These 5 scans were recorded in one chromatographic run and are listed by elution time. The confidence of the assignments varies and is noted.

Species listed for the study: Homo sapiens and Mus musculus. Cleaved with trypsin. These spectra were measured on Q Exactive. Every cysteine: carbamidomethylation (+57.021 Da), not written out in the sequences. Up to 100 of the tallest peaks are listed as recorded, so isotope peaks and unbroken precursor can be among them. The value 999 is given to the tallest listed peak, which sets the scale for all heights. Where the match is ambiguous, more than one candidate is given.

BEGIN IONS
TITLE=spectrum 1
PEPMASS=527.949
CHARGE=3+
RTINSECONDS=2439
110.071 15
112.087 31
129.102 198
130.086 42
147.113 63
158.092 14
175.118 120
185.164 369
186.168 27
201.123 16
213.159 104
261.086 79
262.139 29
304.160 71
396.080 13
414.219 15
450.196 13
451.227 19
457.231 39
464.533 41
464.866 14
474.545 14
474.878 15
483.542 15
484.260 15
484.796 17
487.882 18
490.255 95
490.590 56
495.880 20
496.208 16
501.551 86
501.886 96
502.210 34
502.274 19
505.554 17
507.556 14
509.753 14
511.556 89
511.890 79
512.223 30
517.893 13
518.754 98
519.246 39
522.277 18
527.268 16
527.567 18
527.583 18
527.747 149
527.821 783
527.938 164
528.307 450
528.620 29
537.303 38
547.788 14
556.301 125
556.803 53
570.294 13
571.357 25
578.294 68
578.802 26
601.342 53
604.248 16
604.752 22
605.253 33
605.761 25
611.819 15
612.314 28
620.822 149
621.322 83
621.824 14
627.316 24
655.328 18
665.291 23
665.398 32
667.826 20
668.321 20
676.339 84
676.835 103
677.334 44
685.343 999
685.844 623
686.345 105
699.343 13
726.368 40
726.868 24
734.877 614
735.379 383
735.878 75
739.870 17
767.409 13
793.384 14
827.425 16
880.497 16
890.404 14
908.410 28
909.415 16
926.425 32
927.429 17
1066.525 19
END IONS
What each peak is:
* 175.118 = y1
* 304.160 = y2
* 699.343 = y5
* 414.219 = y6++
* 556.301 = y8++
* 620.822 = y9++
* 685.343 = y10++
* 457.231 = y10+++
* 734.877 = y11++
* 490.255 = y11+++
* 213.159 = b2
* 158.092 = y1-NH3
* 547.788 = y8-NH3++
* 611.819 = y9-H2O++
* 612.314 = y9-NH3++
* 676.339 = y10-H2O++
* 676.835 = y10-NH3++
* 726.368 = y11-NH3++
* 185.164 = a2
* 522.277 = precursor-NH3+++
* 110.071 = immonium H
* 112.087 = immonium R-NH3
* 186.168 = a2 isotope
* 490.590 = y11+++ isotope
* 556.803 = y8++ isotope
* 621.322 = y9++ isotope
* 621.824 = y9++ 2nd isotope
* 677.334 = y10-NH3++ isotope
* 685.844 = y10++ isotope
* 686.345 = y10++ 2nd isotope
* 726.868 = y11-NH3++ isotope
* 735.379 = y11++ isotope
* 735.878 = y11++ 2nd isotope
Peptide call: IVEEQRKIH[+15.9949]EER
Est. probability: 70%

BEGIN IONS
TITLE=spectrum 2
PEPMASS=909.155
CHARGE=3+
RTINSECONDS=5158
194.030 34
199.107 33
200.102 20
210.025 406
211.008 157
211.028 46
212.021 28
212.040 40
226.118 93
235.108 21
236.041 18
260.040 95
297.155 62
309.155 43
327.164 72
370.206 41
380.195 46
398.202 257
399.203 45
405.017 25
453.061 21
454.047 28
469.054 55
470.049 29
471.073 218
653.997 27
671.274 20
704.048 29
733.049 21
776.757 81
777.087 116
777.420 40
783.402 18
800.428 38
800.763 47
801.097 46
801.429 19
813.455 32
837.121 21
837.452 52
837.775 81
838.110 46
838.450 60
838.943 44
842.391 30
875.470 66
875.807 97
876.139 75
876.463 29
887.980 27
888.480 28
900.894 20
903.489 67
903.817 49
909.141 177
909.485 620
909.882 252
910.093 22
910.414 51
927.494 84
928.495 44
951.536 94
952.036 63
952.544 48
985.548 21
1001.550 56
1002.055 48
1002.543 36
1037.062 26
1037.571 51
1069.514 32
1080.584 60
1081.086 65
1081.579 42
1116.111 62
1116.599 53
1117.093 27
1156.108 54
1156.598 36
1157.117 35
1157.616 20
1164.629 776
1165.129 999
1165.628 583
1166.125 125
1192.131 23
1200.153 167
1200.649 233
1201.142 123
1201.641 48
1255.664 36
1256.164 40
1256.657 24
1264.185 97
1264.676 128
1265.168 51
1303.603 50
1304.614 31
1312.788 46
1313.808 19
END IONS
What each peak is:
* 813.455 = y8
* 985.548 = y10
* 887.980 = y18++
* 1001.550 = y20++
* 1037.062 = y21++
* 1080.584 = y22++
* 1116.111 = y23++
* 1164.629 = y24++
* 1200.153 = y25++
* 800.428 = y25+++
* 1264.185 = y26++
* 875.470 = y27+++
* 199.107 = b2
* 327.164 = b3
* 398.202 = b4
* 1156.108 = y24-NH3++
* 1255.664 = y26-NH3++
* 309.155 = b3-H2O
* 380.195 = b4-H2O
* 370.206 = a4
* 903.489 = precursor-NH3+++
* 200.102 = internal QA
* 226.118 = internal PQ
* 297.155 = internal PQA
* 399.203 = b4 isotope
* 800.763 = y25+++ isotope
* 801.097 = y25+++ 2nd isotope
* 801.429 = y25+++ 3rd isotope
* 875.807 = y27+++ isotope
* 876.139 = y27+++ 2nd isotope
* 888.480 = y18++ isotope
* 903.817 = precursor-NH3+++ isotope
* 1002.055 = y20++ isotope
* 1037.571 = y21++ isotope
* 1081.086 = y22++ isotope
* 1081.579 = y22++ 2nd isotope
* 1165.129 = y24++ isotope
* 1165.628 = y24++ 2nd isotope
* 1166.125 = y24++ 3rd isotope
* 1200.649 = y25++ isotope
* 1201.142 = y25++ 2nd isotope
* 1201.641 = y25++ 3rd isotope
* 1256.164 = y26-NH3++ isotope
* 1256.657 = y26-NH3++ 2nd isotope
* 1264.676 = y26++ isotope
* 1265.168 = y26++ 2nd isotope
Peptide call: TPQAPASANLVGPR[+14.0157]SAHATAPVNIAGSR
Est. probability: 35%

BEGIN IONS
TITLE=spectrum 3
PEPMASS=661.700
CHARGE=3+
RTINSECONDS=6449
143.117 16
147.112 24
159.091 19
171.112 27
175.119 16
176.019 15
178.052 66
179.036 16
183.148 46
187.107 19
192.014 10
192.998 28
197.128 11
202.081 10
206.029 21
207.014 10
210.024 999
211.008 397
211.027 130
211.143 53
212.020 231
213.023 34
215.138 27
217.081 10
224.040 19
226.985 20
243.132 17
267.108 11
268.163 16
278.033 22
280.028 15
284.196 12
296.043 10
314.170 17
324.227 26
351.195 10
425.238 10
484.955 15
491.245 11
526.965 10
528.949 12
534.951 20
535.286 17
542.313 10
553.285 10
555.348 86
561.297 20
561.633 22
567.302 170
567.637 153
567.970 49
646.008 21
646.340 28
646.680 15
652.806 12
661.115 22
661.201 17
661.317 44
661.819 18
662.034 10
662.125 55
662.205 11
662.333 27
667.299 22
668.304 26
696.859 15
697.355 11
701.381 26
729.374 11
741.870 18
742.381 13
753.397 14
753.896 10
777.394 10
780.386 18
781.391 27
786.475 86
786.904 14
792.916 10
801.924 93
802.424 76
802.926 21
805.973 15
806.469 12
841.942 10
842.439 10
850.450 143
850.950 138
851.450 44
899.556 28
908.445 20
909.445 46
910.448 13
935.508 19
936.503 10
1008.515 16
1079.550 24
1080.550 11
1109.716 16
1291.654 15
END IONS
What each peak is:
* 147.112 = y1
* 1291.654 = y11
* 696.859 = y12++
* 753.397 = y13++
* 801.924 = y14++
* 850.450 = y15++
* 567.302 = y15+++
* 935.508 = y17++
* 171.112 = b2
* 284.196 = b3
* 792.916 = y14-H2O++
* 841.942 = y15-NH3++
* 143.117 = a2
* 567.637 = y15+++ isotope
* 567.970 = y15+++ 2nd isotope
* 697.355 = y12++ isotope
* 753.896 = y13++ isotope
* 802.424 = y14++ isotope
* 802.926 = y14++ 2nd isotope
* 842.439 = y15-NH3++ isotope
* 850.950 = y15++ isotope
* 851.450 = y15++ 2nd isotope
Peptide call: LGLPPLTPEQQEALQKAK, carrying a sodium ion in place of a proton (+21.982 Da) at an undetermined site
Est. probability: 40%

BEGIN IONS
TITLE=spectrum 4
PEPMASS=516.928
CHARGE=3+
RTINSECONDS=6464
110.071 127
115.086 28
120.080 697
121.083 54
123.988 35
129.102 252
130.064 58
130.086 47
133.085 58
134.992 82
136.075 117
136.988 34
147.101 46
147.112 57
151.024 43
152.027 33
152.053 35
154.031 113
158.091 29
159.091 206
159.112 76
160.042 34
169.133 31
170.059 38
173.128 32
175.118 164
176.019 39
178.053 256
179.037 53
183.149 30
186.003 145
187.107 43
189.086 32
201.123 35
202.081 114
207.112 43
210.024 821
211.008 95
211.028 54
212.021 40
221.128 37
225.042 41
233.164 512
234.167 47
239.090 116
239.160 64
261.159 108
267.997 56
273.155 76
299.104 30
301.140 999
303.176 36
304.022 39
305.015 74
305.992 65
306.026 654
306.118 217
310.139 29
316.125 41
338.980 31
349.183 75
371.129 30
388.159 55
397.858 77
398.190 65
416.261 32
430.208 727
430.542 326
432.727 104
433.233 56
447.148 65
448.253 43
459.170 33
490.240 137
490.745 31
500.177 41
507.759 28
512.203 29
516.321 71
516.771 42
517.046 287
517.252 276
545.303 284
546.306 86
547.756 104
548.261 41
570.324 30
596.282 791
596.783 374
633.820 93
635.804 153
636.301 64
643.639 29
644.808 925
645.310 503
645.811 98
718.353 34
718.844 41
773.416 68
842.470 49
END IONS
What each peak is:
* 175.118 = y1
* 349.183 = y3
* 448.253 = y4
* 545.303 = y5
* 273.155 = y5++
* 842.470 = y8
* 490.240 = y9++
* 547.756 = y10++
* 596.282 = y11++
* 397.858 = y11+++
* 644.808 = y12++
* 430.208 = y12+++
* 261.159 = b2
* 158.091 = y1-NH3
* 635.804 = y12-H2O++
* 233.164 = a2
* 310.139 = internal PPD
* 447.148 = internal PPDD[+21.9819]
* 120.080 = immonium F
* 121.083 = immonium F isotope
* 234.167 = a2 isotope
* 398.190 = y11+++ isotope
* 430.542 = y12+++ isotope
* 490.745 = y9++ isotope
* 546.306 = y5 isotope
* 548.261 = y10++ isotope
* 596.783 = y11++ isotope
* 636.301 = y12-H2O++ isotope
* 645.310 = y12++ isotope
* 645.811 = y12++ 2nd isotope
Peptide call: LFPPDDSPLPVSSR + a sodium ion in place of a proton (+21.982 Da) (site open)
Est. probability: 90%

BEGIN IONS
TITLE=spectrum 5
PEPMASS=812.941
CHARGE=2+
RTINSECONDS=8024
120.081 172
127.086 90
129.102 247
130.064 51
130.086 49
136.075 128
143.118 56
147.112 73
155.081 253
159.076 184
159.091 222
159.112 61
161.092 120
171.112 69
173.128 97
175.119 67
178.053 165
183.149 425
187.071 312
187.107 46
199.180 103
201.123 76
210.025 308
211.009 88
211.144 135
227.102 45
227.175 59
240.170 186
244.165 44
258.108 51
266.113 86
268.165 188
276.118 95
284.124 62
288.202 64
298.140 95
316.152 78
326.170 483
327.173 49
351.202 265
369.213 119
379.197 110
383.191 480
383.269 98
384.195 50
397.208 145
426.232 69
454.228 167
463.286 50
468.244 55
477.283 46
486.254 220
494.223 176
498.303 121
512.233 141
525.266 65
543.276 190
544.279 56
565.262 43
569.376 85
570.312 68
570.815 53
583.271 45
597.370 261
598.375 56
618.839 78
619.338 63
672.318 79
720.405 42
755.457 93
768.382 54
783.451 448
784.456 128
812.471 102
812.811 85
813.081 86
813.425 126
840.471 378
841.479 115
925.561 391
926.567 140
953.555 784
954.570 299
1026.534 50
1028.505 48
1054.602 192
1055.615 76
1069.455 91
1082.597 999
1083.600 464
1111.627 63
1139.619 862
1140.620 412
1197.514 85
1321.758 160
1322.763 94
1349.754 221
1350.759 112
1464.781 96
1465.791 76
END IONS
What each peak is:
* 161.092 = y2
* 276.118 = y3
* 486.254 = y5
* 543.276 = y6
* 672.318 = y7
* 1028.505 = y10
* 227.175 = b2
* 498.303 = b4
* 597.370 = b5
* 783.451 = b6
* 840.471 = b7
* 953.555 = b8
* 477.283 = b8++
* 1082.597 = b9
* 1139.619 = b10
* 570.312 = b10++
* 618.839 = b11++
* 1349.754 = b12
* 1464.781 = b13
* 258.108 = y3-H2O
* 468.244 = y5-H2O
* 525.266 = y6-H2O
* 199.180 = a2
* 569.376 = a5
* 755.457 = a6
* 812.471 = a7
* 925.561 = a8
* 1054.602 = a9
* 1111.627 = a10
* 1321.758 = a12
* 127.086 = internal GP-CO
* 143.118 = internal GI-CO
* 155.081 = internal GP
* 159.076 = internal EG-CO
* 171.112 = internal GI
* 183.149 = internal PI-CO
* 187.071 = internal EG
* 211.144 = internal PI
* 266.113 = internal EGP-H2O
* 268.165 = internal GPI
* 284.124 = internal EGP
* 326.170 = internal PID
* 383.191 = internal GPID
* 397.208 = internal IEGP
* 159.091 = immonium W
* 327.173 = internal PID isotope
* 384.195 = internal GPID isotope
* 544.279 = y6 isotope
* 570.815 = b10++ isotope
* 598.375 = b5 isotope
* 619.338 = b11++ isotope
* 784.456 = b6 isotope
* 841.479 = b7 isotope
* 926.567 = a8 isotope
* 1083.600 = b9 isotope
* 1140.620 = b10 isotope
* 1322.763 = a12 isotope
* 1350.759 = b12 isotope
* 1465.791 = b13 isotope
Peptide call: LIRDVWGIEGPIDAA
Est. probability: 99%
Modified residues: none | Share of listed intensity explained: 72%